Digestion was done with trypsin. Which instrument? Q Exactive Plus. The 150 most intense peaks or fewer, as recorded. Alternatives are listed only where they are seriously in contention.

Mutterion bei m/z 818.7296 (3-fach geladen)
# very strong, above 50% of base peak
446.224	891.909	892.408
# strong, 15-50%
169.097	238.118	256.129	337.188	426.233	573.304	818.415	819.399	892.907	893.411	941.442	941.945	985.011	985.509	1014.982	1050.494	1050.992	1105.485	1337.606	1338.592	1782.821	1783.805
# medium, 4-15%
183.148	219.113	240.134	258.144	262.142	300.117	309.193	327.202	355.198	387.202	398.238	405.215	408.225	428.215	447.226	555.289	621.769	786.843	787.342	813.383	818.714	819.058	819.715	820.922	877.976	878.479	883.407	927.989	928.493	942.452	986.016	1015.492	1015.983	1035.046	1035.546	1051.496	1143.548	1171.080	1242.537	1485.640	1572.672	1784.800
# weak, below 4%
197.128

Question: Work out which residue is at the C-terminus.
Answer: The residue is lysine (K).

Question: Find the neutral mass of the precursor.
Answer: Neutral mass: 2453.167 Da; formula: (m/z − 1.00728) × 3.

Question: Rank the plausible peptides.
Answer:
  PASVAFVPISGWHGDNMLEPSDK (0.99)

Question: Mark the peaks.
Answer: 169.097 b2, 197.128 int VP, 219.113 int AF, 238.118 b3-H2O, 240.134 int ASV-H2O, 256.129 b3, 258.144 int ASV, 262.142 y2, 300.117 int PSD, 327.202 a4, 337.188 b4-H2O, 355.198 b4, 398.238 a5, 405.215 int SVAF, 408.225 b5-H2O, 426.233 b5, 428.215 y4-H2O, 446.224 y4, 447.226 y4 13C, 555.289 b6-H2O, 573.304 b6, 621.769 y11^2+, 786.843 y14^2+, 787.342 y14^2+ 13C, 883.407 y16-NH3^2+, 891.909 y16^2+, 892.408 y16^2+ 13C, 892.907 y16^2+ 13C2, 893.411 y16^2+ 13C3, 941.442 y17^2+, 941.945 y17^2+ 13C, 942.452 y17^2+ 13C2, 1014.982 y18^2+, 1015.492 y18^2+ 13C, 1050.494 y19^2+, 1050.992 y19^2+ 13C, 1051.496 y19^2+ 13C2, 1105.485 y10, 1143.548 y21^2+, 1242.537 y11, 1485.640 y13, 1572.672 y14, 1782.821 y16